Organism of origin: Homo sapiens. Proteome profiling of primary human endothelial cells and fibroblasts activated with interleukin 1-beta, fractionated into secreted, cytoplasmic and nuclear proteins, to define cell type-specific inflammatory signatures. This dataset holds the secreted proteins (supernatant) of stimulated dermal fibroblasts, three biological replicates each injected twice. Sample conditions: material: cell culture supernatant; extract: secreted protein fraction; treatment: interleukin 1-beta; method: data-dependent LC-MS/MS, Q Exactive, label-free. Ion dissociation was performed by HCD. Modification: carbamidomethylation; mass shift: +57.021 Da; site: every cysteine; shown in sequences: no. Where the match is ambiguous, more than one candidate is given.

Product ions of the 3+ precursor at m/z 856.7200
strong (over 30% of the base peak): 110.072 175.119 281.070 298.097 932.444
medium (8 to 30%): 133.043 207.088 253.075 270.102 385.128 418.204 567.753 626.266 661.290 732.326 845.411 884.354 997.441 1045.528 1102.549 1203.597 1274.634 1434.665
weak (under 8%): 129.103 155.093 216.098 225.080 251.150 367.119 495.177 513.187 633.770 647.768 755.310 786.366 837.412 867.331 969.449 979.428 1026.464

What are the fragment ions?
m/z 175.119: y1+ +R
m/z 418.204: y3+ +QD
m/z 661.290: y5+ +NE
m/z 732.326: y6+ +A
m/z 845.411: y7+ +L
m/z 932.444: y8+ +S
m/z 1045.528: y9+ +I
m/z 1102.549: y10+ +G
m/z 1203.597: y11+ +T
m/z 1274.634: y12+ +A
m/z 1434.665: y13+ +C
m/z 786.366: y14++ +H
m/z 298.097: b2+ +CH
m/z 385.128: b3+ +S
m/z 513.187: b4+ +Q
m/z 626.266: b5+ +L
m/z 755.310: b6+ +E
m/z 884.354: b7+ +E
m/z 997.441: b8+ +L
m/z 567.753: b9++ +H
m/z 647.768: b10++ +C
m/z 367.119: b3-H2O+
m/z 495.177: b4-H2O+
m/z 867.331: b7-NH3+
m/z 979.428: b8-H2O+
m/z 133.043: a1+
m/z 270.102: a2+
m/z 969.449: a8+
m/z 216.098: internal-SQ
m/z 251.150: internal-LH
m/z 110.072: imm H

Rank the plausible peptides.
CHSQLEELHCATGISLANEQDR
Estimated confidence: 99%

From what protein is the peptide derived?
Fibulin-1 (FBLN1, P23142), residues 69 to 90.

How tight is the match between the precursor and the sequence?
Theoretical m/z 856.7237; mass error -4.3 ppm.